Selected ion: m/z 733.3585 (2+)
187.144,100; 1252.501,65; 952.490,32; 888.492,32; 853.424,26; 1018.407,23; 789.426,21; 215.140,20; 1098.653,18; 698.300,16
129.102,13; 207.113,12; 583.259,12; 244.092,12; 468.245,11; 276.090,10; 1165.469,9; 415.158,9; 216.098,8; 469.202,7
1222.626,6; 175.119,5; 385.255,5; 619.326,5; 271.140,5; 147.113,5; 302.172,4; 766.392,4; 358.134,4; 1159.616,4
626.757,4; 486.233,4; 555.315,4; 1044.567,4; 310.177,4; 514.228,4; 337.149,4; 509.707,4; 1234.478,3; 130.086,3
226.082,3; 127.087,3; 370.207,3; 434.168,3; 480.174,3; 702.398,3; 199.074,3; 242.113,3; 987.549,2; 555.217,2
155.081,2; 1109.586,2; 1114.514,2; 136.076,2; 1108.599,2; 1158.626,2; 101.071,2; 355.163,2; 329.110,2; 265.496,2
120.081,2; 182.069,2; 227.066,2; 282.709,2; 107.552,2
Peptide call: NENGVVSFSM(ox)PIR - confident
Modifications: oxidation on M10
Elemental formula: C62H100N18O21S
Monoisotopic mass: 1464.7031 Da
Precursor error: -0.5 ppm
Backbone bonds with an ion: 9 of 12
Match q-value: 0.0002
Protein match: Protein involved in gliding motility SprD (SAMN05444388_108159, A0A1M5RII7)
Position in protein: 24-36
Species: Flavobacterium johnsoniae
Measured neutral mass: 1464.702 Da
Order not shown by the fragments: N1-E2, S9-M10, P11-I12
Matched peaks:
imm(F) 120.081
y1 175.119
a2 216.098
b2-H2O 226.082
b2-NH3 227.066
b2 244.092
internal NGV 271.140
b3 358.134
internal NGVV 370.207
y3 385.255
b4 415.158
y8-NH3²⁺ 468.245
a5 486.233
b5 514.228
y5 619.326
y6-CH4SO 702.398
y6 766.392
y7-CH4SO 789.426
y7 853.424
y8-CH4SO 888.492
y8 952.490
y10 1108.599
b11-CH4SO 1114.514
y11-CH4SO 1158.626
y11 1222.626

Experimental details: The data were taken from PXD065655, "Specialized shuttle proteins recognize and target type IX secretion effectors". The sample was obtained from Flavobacterium johnsoniae. Sample details: strain: CJ1827 (streptomycin-resistant derivative of ATCC 17061); material: cell lysate; medium: Casitone Yeast Extract (CYE); extract: anti-GFP co-immunoprecipitation after DSSO cross-linking. Digestion: trypsin. Measured on Q Exactive Plus. Multiply charged fragments may be listed at their singly charged m/z, since the data were charge-deconvoluted.